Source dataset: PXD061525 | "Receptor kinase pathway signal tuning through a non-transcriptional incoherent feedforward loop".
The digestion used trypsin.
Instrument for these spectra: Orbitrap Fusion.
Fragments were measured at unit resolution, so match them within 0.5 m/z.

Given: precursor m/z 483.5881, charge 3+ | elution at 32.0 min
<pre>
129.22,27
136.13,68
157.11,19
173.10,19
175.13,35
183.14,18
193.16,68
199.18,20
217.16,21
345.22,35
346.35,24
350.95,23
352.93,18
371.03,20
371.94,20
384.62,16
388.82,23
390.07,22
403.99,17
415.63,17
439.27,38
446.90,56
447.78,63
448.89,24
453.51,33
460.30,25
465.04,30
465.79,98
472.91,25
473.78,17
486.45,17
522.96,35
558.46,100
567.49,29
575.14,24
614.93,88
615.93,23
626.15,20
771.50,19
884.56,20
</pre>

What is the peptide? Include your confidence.
  GYLAVDRVDDGLR, probability 99%

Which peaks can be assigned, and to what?
imm. Y at 136.13, y1-H2O at 157.11, y3^2 at 173.10, y1 at 175.13, a2 at 193.16, y3 at 345.22, y7^2 at 415.63, y4 at 460.30, b9-H2O^2 or b5-H2O at 486.45, y9^2 at 522.96, y10^2 at 558.46, y5 at 575.14, y11^2 at 614.93

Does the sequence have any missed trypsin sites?
1 missed, following R7.